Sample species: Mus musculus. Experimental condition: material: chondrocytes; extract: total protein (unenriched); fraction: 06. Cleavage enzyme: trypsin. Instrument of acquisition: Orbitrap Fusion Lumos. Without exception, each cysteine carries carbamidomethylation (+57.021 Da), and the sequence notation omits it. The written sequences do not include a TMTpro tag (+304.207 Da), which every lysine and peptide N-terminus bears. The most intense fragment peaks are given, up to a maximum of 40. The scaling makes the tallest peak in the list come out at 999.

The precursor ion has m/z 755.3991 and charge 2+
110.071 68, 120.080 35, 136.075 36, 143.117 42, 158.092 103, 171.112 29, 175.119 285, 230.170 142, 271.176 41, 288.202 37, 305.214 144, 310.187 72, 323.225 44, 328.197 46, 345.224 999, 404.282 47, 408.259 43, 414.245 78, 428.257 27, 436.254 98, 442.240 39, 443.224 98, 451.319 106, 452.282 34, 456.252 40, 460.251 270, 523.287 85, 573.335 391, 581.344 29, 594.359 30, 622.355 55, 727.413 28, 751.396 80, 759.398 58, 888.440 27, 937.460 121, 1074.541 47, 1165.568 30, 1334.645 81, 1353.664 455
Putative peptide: MSVEADIN(+0.98)GLR (confident)
Modifications: deamidation on N8; Molecular formula: C57[13C]7H109N15[15N]2O22S; Calculated monoisotopic mass: 1508.7829 Da; Precursor mass error: +0.5 ppm; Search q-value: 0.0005; Measured neutral mass: 1508.784 Da
Fragment annotation:
143.12 → int(GL-CO)
158.09 → y1-NH3
171.11 → int(GL)
175.12 → y1
271.18 → y2-NH3
288.20 → y2
305.21 → whole tag
328.20 → y3-NH3
345.22 → y3
408.26 → a1
436.25 → b1
442.24 → y4-H2O
443.22 → y4-NH3
460.25 → y4
523.29 → b2
573.34 → y5
594.36 → a3
622.36 → b3
751.40 → b4
759.40 → y7
888.44 → y8
937.46 → b6
1074.54 → y10
1165.57 → b8